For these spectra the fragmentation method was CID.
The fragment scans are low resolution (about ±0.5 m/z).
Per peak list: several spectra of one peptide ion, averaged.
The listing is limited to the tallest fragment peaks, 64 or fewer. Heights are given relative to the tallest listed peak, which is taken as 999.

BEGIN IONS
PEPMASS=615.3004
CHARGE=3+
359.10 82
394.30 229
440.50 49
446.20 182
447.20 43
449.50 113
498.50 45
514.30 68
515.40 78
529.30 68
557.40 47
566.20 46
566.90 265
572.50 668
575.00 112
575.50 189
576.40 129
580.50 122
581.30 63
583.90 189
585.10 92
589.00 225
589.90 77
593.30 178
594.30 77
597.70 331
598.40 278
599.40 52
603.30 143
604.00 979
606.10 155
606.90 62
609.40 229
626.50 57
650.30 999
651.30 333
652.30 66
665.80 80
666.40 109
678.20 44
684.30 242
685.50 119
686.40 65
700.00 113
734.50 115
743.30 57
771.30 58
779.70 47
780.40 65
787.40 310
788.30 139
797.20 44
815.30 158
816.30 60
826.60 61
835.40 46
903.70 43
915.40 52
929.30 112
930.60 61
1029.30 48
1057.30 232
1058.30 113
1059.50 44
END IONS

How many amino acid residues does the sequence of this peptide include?
Its length is 16 residues.

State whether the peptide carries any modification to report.
No, nothing to report.

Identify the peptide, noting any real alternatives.
* ERVEAVMNQHGFSPSR (99%)

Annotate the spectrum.
650.30,y6
572.50,y15^3
651.30,y6 isotope
597.70,b10^2
787.40,y7
684.30,b6
394.30,y7^2
609.40,prec-H2O^3
589.00,b10-H2O^2
446.20,y4
593.30,y5
815.30,b7
788.30,y7 isotope
734.50,b13-H2O^2
700.00,b12^2
929.30,b8
359.10,y3
665.80,y12^2
515.40,y9^2
594.30,y5 isotope
514.30,b4
529.30,b9^2
816.30,b7 isotope
743.30,b13^2
626.50,b11^2
915.40,y8
835.40,b15^2
447.20,y4 isotope

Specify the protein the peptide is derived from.
HTH-type transcriptional regulator TreR (treR, P36673), residues 37 to 52.

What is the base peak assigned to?
m/z 650.30 corresponds to y6, i.e. the last 6 residues (GFSPSR), charge 1+.

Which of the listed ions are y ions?
y3, y4, y5, y6, y7, y8, y9, y12 and y15.